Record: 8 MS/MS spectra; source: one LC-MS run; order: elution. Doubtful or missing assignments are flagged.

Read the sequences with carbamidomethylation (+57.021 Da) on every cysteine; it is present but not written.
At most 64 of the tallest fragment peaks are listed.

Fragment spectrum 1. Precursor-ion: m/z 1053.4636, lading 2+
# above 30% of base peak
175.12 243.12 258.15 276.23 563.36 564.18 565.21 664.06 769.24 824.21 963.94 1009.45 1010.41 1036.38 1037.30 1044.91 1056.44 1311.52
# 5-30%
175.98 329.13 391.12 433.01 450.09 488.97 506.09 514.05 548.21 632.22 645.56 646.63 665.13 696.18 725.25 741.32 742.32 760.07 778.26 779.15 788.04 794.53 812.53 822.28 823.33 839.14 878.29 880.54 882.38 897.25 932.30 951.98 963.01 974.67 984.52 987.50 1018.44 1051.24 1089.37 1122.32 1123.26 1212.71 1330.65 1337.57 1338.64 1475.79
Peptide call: IETSSNHSQASSVNGTDDEK - 0.99
Elemental formula: C82H132N26O39 | Error: -0.9 ppm | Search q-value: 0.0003
Assigned peaks:
  243.12 b2
  276.23 y2
  391.12 y3
  506.09 y4
  632.22 b6
  664.06 y6
  665.13 y6 iso1
  741.32 a7
  769.24 b7
  778.26 y7
  779.15 y7 iso1
  932.30 y18^2+
  984.52 b9
  1122.32 y11
  1311.52 b13-NH3
  1337.57 y13
  1338.64 y13 iso1

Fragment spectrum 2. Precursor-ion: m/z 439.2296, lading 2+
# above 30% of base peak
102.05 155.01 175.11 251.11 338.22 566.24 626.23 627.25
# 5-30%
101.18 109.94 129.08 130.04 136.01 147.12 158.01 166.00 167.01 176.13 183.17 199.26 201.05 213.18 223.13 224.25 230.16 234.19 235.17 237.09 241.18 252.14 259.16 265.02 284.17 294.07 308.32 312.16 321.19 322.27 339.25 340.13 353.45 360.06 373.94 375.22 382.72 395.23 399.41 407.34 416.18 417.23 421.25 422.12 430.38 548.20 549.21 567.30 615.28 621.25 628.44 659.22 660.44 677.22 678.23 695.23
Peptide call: SYLTTHR - 0.40; alternatively RHQGSHR - 0.10
The fragments do not clearly separate these candidates.
Assigned peaks (best match):
  109.94 immonium H
  136.01 immonium Y
  175.11 y1
  223.13 a2
  251.11 b2
  294.07 y2-H2O
  312.16 y2
  395.23 y3-H2O
  430.38 parent-H2O^2+
  548.20 b5-H2O
  549.21 b5-H2O iso1
  566.24 b5
  567.30 b5 iso1
  627.25 y5
  628.44 y5 iso1

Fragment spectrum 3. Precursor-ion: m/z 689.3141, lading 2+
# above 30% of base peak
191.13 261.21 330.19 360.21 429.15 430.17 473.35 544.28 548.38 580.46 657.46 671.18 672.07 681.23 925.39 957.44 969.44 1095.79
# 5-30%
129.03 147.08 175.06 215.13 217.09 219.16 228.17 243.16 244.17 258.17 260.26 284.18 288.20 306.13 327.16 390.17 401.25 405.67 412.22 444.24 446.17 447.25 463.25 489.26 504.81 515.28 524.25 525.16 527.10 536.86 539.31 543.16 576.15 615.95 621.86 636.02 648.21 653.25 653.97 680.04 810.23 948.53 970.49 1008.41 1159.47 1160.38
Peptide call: AFSM[Oxidation]DEHNAALR - 0.99
Elemental formula: C57H88N18O20S | Error: -0.5 ppm | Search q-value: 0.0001
Assigned peaks:
  175.06 y1
  191.13 a2
  219.16 b2
  288.20 y2
  306.13 b3
  405.67 y7^2+
  412.22 y4-H2O
  430.17 y4
  463.25 y8^2+
  544.28 y5
  580.46 y10^2+
  653.97 y11^2+
  681.23 y6
  810.23 y7
  925.39 y8
  1159.47 y10
  1160.38 y10 iso1

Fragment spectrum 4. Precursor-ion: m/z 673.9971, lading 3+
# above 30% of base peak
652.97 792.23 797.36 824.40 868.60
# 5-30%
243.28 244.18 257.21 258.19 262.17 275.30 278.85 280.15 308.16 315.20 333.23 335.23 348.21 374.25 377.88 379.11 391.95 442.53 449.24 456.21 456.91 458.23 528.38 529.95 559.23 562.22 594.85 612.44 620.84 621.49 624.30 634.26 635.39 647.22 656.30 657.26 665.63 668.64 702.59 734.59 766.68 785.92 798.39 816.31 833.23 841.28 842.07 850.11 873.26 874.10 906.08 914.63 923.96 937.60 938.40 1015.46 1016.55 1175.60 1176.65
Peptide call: RRGDALIEM[Oxidation]ESEQDVQK - 0.90
Elemental formula: C81H138N26O32S | Error: +0.2 ppm | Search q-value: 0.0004
Assigned peaks:
  243.28 b4^2+
  257.21 y2-H2O
  258.19 y2-NH3
  275.30 y2
  278.85 b5^2+
  335.23 b6^2+
  374.25 y3
  391.95 b7^2+
  456.21 b8^2+
  529.95 b9^2+
  702.59 b12^2+
  766.68 b13^2+
  816.31 y7-NH3
  833.23 y7
  873.26 b15^2+
  937.60 b16^2+

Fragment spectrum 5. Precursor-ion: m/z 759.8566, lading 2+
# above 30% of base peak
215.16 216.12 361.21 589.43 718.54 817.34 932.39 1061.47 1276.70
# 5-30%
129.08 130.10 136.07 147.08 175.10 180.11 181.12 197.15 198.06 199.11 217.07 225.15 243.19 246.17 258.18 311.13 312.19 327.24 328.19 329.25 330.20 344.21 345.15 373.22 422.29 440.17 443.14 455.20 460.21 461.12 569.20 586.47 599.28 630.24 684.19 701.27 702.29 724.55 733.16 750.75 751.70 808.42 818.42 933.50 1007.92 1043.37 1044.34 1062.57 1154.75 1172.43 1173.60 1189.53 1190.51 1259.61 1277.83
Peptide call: ELSQEDVEEVWR - 0.99
Elemental formula: C65H99N17O25 | Error: -0.8 ppm | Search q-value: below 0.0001
Assigned peaks:
  175.10 y1
  215.16 a2
  225.15 b2-H2O
  243.19 b2
  312.19 b3-H2O
  344.21 y2-NH3
  361.21 y2
  440.17 b4-H2O
  443.14 y3-NH3
  460.21 y3
  461.12 y3 iso1
  569.20 b5-H2O
  586.47 y9-H2O^2+
  589.43 y4
  684.19 b6-H2O
  701.27 y5-NH3
  702.29 b6
  750.75 parent-H2O^2+
  817.34 y6
  818.42 y6 iso1
  932.39 y7
  933.50 y7 iso1
  1043.37 y8-H2O
  1044.34 y8-H2O iso1
  1061.47 y8
  1062.57 y8 iso1
  1172.43 y9-NH3
  1173.60 y9-NH3 iso1
  1189.53 y9
  1190.51 y9 iso1
  1259.61 y10-NH3
  1276.70 y10
  1277.83 y10 iso1

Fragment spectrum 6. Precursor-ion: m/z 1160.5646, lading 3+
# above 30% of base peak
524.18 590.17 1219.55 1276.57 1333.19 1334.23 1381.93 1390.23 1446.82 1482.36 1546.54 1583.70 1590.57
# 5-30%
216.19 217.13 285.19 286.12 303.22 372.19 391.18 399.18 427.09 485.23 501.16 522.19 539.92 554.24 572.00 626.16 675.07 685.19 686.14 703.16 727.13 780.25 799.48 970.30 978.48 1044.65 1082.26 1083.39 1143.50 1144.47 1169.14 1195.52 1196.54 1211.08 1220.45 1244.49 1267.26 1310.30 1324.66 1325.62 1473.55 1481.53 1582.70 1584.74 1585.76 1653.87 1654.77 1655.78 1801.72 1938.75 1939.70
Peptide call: SSQSEALLNITNNGIHFAPLQTFTDEEMMIK - 0.90
Elemental formula: C151H239N39O51S2 | Error: -0.8 ppm | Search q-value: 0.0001
Assigned peaks:
  285.19 b3-H2O
  303.22 b3
  372.19 b4-H2O
  391.18 y3
  501.16 b5-H2O
  522.19 y4
  590.17 b6
  685.19 b7-H2O
  703.16 b7
  780.25 y6
  799.48 b8-NH3
  978.48 y8-H2O
  1143.50 y9
  1144.47 b11
  1219.55 y21^2+
  1244.49 y10
  1481.53 y26^2+
  1582.70 y13
  1653.87 y14

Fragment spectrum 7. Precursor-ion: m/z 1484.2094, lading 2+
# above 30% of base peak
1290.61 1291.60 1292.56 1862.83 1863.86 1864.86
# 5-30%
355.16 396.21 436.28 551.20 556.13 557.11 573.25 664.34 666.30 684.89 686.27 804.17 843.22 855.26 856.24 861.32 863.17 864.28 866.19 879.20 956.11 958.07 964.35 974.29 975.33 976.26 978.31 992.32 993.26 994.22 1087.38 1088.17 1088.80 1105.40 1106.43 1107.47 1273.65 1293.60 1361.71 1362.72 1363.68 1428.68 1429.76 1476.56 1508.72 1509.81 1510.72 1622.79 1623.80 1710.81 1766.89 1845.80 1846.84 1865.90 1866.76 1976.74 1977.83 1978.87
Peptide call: EAGCSSETGLLPGSIFAPSGANSLLDMASK - 0.90
Elemental formula: C125H203N33O46S2 | Error: +1.4 ppm | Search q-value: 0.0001
Assigned peaks:
  436.28 y4
  551.20 y5
  664.34 y6
  804.17 b8-H2O
  861.32 b9-H2O
  864.28 y8
  879.20 b9
  964.35 a10
  974.29 b10-H2O
  978.31 y9
  992.32 b10
  1087.38 b11-H2O
  1105.40 b11
  1106.43 y11
  1107.47 y11 iso1
  1273.65 y13-NH3
  1290.61 y13
  1361.71 y14
  1508.72 y15
  1845.80 y19-NH3
  1846.84 y19-NH3 iso1
  1862.83 y19

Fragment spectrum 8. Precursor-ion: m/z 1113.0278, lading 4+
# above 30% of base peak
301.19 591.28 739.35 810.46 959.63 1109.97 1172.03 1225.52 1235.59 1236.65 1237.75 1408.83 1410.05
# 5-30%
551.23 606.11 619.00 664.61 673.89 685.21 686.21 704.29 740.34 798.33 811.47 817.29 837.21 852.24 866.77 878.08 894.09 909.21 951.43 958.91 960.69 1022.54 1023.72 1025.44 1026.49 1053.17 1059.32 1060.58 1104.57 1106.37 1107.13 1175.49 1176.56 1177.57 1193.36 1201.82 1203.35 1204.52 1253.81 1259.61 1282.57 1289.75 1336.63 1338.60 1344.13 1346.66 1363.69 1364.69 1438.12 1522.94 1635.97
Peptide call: EILAEELCTPPDPGAAFVVVECPDESFIQPICENATFQR - 0.90
Elemental formula: C195H298N48O65S3 | Error: +3.8 ppm | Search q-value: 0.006
Assigned peaks:
  551.23 y4
  685.21 b6
  739.35 y12^2+
  798.33 b7
  1025.44 y8
  1026.49 y8 iso1
  1059.32 b9
  1235.59 y10
  1236.65 y10 iso1
  1346.66 y11-NH3
  1363.69 y11

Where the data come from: Species in the dataset: Homo sapiens and Human coronavirus OC43. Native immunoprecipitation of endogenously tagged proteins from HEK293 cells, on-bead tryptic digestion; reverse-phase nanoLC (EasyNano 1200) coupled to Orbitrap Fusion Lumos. The sample: strain: HEK293; material: cells. Peptides were produced with trypsin as the protease. Spectra from Orbitrap Fusion Lumos, fragmentation method HCD. Low-resolution MS/MS; allow 0.5 m/z on fragment masses.